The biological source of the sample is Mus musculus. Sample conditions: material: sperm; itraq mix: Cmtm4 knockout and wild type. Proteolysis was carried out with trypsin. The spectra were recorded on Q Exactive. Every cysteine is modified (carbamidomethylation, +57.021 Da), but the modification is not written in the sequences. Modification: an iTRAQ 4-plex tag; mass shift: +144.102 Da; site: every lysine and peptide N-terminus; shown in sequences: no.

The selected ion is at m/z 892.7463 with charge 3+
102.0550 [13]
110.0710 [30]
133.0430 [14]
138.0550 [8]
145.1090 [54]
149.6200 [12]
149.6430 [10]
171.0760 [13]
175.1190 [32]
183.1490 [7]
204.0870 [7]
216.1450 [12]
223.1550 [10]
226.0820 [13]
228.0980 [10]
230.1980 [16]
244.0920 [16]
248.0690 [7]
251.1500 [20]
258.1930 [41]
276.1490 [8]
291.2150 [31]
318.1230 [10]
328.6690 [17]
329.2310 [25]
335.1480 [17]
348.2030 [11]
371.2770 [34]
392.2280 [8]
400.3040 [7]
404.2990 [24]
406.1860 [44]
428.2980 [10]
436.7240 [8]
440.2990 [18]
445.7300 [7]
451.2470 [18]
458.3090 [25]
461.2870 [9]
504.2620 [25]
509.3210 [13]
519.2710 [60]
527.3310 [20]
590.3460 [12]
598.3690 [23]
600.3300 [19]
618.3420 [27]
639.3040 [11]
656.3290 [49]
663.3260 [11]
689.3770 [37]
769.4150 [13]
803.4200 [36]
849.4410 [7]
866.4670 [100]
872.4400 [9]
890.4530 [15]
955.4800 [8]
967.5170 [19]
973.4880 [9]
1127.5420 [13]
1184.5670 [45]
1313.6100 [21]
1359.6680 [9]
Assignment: IISCANSTENEEGCTPLHLACR - very high, 99%
Modifications: only the fixed ones
Formula: C105[13C]3H178N33[15N]O39S3
Intensity explained: 74%
Cleavages seen: 18 of 21
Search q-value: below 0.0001
From protein: 85/88 kDa calcium-independent phospholipase A2 (Pla2g6, P97819)
Taxon: Mus musculus
Residues whose order the peaks leave open: T8-E11
Matched peaks: 102.0550 (Imm-E), 110.0710 (Imm-H), 133.0430 (Imm-C(cam)), 145.1090 (tag ion), 175.1190 (y1), 223.1550 (internal-LH-CO), 226.0820 (internal-EN-H2O), 230.1980 (a1), 244.0920 (internal-EN), 248.0690 (internal-SC), 251.1500 (internal-LH), 258.1930 (b1), 318.1230 (y2-NH3), 328.6690 (y5++), 335.1480 (y2), 348.2030 (internal-PLH), 371.2770 (b2), 406.1860 (y3), 440.2990 (b3-H2O), 458.3090 (b3), 461.2870 (internal-PLHL), 519.2710 (y4), 590.3460 (a4), 600.3300 (b4-H2O), 618.3420 (b4), 639.3040 (y5-NH3), 656.3290 (y5), 689.3770 (b5), 769.4150 (y6), 803.4200 (b6), 849.4410 (y7-NH3), 866.4670 (y7), 872.4400 (b7-H2O), 890.4530 (b7), 967.5170 (y8), 973.4880 (b8-H2O), 1127.5420 (y9), 1184.5670 (y10), 1313.6100 (y11)